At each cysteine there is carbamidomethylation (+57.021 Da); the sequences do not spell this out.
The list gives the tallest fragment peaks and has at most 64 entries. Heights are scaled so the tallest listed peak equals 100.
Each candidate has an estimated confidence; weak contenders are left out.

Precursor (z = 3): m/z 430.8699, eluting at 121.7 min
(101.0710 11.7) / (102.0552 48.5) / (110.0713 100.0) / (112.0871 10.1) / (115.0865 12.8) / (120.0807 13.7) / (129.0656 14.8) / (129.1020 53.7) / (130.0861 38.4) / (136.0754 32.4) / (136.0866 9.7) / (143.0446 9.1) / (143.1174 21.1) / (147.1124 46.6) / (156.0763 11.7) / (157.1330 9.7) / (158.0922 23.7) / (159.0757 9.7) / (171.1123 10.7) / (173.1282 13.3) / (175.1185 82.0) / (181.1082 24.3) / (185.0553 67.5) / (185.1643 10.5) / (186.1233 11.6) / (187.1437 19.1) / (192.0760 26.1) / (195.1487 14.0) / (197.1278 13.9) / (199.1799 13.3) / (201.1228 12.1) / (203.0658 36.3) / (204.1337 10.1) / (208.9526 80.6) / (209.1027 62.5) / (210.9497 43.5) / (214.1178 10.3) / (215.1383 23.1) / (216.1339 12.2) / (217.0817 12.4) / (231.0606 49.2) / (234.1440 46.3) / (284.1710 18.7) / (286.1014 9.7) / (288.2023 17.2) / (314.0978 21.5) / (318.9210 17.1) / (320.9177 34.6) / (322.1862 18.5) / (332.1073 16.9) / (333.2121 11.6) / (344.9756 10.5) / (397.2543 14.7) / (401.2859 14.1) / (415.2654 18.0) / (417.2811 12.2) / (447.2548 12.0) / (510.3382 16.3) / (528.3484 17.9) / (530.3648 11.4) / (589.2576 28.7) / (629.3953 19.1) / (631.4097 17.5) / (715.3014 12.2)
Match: IAHYDDENVSK (prob. 99%)
Modified residues: none
Elemental formula: C55H83N15O21
Calculated mass: 1289.5888 Da
Matched intensity: 30%
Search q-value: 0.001
From protein: Bm8873, isoform c (Bm8873, A0A4E9FG11)
Taxon: Brugia malayi
Precursor neutral mass: 1289.588 Da
Order taken from the database: A2-H3, Y4-D6
Peak annotations:
110.0713 imm H
129.1020 y1-H2O
102.0552 imm E
147.1124 y1
234.1440 y2
130.0861 y1-NH3
136.0754 imm Y
589.2576 y10^2
322.1862 b3
216.1339 y2-H2O
715.3014 b6
447.2548 y4
333.2121 y3
157.1330 a2

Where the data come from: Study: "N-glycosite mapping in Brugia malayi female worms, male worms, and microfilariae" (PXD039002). The sample was taken from Brugia malayi. Sample details: material: whole worms; time: adult male; treatment: PNGase F deglycosylation in 18O water; extract: total tryptic peptides (no enrichment). The peptides result from digestion with trypsin. Analysis was carried out on Q Exactive.